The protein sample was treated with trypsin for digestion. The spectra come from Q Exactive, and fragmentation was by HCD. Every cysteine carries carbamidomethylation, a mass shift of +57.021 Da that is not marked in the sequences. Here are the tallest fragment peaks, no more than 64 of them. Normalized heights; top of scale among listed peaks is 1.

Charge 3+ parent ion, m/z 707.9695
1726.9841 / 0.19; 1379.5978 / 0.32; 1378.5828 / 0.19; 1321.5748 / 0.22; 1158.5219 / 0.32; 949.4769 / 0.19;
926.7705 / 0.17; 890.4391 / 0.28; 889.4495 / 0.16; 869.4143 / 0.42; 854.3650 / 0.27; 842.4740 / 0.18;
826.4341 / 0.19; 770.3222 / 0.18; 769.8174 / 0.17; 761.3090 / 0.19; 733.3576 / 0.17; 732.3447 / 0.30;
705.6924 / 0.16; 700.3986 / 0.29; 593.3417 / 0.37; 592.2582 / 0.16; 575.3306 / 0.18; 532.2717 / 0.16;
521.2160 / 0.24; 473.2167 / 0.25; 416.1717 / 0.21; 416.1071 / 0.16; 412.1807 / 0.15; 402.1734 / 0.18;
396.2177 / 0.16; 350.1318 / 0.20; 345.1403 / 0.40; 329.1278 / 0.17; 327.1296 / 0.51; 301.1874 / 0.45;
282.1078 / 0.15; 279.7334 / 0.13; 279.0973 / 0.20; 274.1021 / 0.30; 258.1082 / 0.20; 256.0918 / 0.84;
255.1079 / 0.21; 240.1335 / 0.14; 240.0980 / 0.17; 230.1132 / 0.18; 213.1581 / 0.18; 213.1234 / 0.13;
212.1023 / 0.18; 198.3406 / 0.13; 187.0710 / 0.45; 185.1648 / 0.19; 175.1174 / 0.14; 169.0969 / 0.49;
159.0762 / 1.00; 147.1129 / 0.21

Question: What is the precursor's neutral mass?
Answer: From (m/z − 1.00728) × 3 we get 2120.887 Da.

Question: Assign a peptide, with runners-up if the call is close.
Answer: DASAAPACGYASMHAEQQEK (firm)

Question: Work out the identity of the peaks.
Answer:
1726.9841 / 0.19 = n/a; 1379.5978 / 0.32 = n/a; 1378.5828 / 0.19 = y12; 1321.5748 / 0.22 = y11; 1158.5219 / 0.32 = y10; 949.4769 / 0.19 = n/a;
926.7705 / 0.17 = n/a; 890.4391 / 0.28 = n/a; 889.4495 / 0.16 = n/a; 869.4143 / 0.42 = y7; 854.3650 / 0.27 = n/a; 842.4740 / 0.18 = n/a;
826.4341 / 0.19 = n/a; 770.3222 / 0.18 = y13++ isotope; 769.8174 / 0.17 = y13++; 761.3090 / 0.19 = y13-NH3++; 733.3576 / 0.17 = n/a; 732.3447 / 0.30 = y6;
705.6924 / 0.16 = n/a; 700.3986 / 0.29 = n/a; 593.3417 / 0.37 = n/a; 592.2582 / 0.16 = n/a; 575.3306 / 0.18 = n/a; 532.2717 / 0.16 = y4;
521.2160 / 0.24 = n/a; 473.2167 / 0.25 = n/a; 416.1717 / 0.21 = b5; 416.1071 / 0.16 = n/a; 412.1807 / 0.15 = n/a; 402.1734 / 0.18 = n/a;
396.2177 / 0.16 = n/a; 350.1318 / 0.20 = n/a; 345.1403 / 0.40 = b4; 329.1278 / 0.17 = int. PAC; 327.1296 / 0.51 = b4-H2O; 301.1874 / 0.45 = n/a;
282.1078 / 0.15 = n/a; 279.7334 / 0.13 = n/a; 279.0973 / 0.20 = n/a; 274.1021 / 0.30 = b3; 258.1082 / 0.20 = int. EQ; 256.0918 / 0.84 = b3-H2O;
255.1079 / 0.21 = n/a; 240.1335 / 0.14 = int. AAP; 240.0980 / 0.17 = int. EQ-H2O; 230.1132 / 0.18 = int. ASA; 213.1581 / 0.18 = n/a; 213.1234 / 0.13 = n/a;
212.1023 / 0.18 = int. ASA-H2O; 198.3406 / 0.13 = n/a; 187.0710 / 0.45 = b2; 185.1648 / 0.19 = n/a; 175.1174 / 0.14 = n/a; 169.0969 / 0.49 = int. AP;
159.0762 / 1.00 = a2; 147.1129 / 0.21 = y1

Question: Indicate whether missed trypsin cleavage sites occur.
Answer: There are none.

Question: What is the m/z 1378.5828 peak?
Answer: The peak at m/z 1378.5828 is y12: the last 12 residues (GYASMHAEQQEK), charge 1+.

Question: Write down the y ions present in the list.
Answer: y1, y4, y6, y7, y10, y11, y12 and y13.